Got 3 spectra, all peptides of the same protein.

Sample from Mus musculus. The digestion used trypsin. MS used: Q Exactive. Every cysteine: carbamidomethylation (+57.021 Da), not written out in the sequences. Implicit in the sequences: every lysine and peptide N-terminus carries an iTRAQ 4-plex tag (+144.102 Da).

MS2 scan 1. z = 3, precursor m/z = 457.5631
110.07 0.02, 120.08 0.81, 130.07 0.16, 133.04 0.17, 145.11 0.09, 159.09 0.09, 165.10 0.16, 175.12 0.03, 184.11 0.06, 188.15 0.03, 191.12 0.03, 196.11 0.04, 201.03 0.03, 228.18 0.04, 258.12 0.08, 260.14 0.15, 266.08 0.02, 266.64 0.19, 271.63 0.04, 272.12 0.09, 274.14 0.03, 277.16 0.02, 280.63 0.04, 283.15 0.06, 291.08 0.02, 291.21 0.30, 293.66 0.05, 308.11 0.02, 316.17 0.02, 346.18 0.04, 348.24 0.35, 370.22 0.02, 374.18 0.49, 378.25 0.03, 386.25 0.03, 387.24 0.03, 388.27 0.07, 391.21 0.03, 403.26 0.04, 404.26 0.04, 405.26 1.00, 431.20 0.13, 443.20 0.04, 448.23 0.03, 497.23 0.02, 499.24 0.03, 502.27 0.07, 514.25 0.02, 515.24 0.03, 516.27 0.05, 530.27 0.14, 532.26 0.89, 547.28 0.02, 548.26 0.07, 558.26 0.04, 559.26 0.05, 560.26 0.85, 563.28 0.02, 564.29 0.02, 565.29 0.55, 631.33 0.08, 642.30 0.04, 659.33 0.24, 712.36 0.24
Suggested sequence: DNWVFCGGK
How sure: 99%
Fragment ions:
120.08 F immonium
133.04 C(cam) immonium
145.11 cleaved tag
159.09 W immonium
260.14 b1+
283.15 y4++
291.21 y1+
308.11 FC internal
346.18 a2+
348.24 y2+
374.18 b2+
405.26 y3+
532.26 a3+
547.28 y4-H2O+
548.26 y4-NH3+
560.26 b3+
565.29 y4+
631.33 a4+
642.30 b4-NH3+
659.33 b4+
712.36 y5+

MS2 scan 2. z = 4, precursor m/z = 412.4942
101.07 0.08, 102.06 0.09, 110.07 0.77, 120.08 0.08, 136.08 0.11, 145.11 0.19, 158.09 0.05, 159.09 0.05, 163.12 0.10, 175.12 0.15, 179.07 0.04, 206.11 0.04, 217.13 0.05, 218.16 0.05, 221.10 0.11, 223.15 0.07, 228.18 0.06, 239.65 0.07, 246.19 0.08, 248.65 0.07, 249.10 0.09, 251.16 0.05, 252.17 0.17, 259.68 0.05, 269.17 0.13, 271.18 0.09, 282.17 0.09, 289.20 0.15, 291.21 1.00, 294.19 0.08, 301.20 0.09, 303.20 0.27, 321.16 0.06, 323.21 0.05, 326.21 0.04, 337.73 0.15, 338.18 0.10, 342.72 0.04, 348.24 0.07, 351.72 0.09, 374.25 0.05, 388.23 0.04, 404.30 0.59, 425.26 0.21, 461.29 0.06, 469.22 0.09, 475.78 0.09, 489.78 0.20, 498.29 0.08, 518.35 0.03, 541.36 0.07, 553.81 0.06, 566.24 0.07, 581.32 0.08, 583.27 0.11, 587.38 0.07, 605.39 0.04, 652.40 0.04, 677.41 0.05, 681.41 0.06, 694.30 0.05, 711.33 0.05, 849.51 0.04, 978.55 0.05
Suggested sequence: TKSPFEQHIK
How sure: 99%
Fragment ions:
101.07 Q immonium
102.06 E immonium
110.07 H immonium
120.08 F immonium
145.11 cleaved tag
218.16 a1+
259.68 b2++
271.18 y3++
291.21 y1+
294.19 b3-H2O++
303.20 b3++
342.72 b4-H2O++
351.72 b4++
404.30 y2+
425.26 b5++
489.78 b6++
541.36 y3+
553.81 b7++
587.38 b3-H2O+
605.39 b3+
652.40 y4-NH3+
849.51 b5+
978.55 b6+

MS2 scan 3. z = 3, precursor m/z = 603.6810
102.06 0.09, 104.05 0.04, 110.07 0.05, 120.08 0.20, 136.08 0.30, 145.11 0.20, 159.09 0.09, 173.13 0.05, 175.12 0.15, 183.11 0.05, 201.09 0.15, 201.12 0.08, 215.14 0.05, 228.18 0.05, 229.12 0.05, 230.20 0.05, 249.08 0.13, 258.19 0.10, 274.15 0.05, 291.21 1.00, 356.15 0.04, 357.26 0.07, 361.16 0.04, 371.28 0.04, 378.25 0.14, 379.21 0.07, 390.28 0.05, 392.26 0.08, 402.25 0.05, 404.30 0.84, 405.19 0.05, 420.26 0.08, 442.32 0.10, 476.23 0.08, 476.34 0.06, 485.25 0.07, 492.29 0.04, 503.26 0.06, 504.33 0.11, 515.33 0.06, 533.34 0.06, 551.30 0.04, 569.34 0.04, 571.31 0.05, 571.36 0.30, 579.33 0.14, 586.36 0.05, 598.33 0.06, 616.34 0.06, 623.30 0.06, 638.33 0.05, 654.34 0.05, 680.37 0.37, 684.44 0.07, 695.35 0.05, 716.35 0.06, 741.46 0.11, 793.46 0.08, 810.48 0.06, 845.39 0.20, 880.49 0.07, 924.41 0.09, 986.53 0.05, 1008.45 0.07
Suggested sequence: LIAELGSTSITSLGFR
How sure: 99%
Fragment ions:
102.06 E immonium
120.08 F immonium
145.11 cleaved tag
175.12 y1+
230.20 a1+
258.19 b1+
371.28 b2+
379.21 y3+
442.32 b3+
492.29 y4+
571.36 b4+
579.33 y5+
680.37 y6+
684.44 b5+
741.46 b6+
793.46 y7+
810.48 b7-H2O+
880.49 y8+

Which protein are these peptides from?
Protein FAM3C (Fam3c, Q91VU0).

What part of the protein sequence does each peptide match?
LIAELGSTSITSLGFR (164-179), DNWVFCGGK (180-188), TKSPFEQHIK (192-201).

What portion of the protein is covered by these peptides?
Of 227 residues, they cover 35 (15%).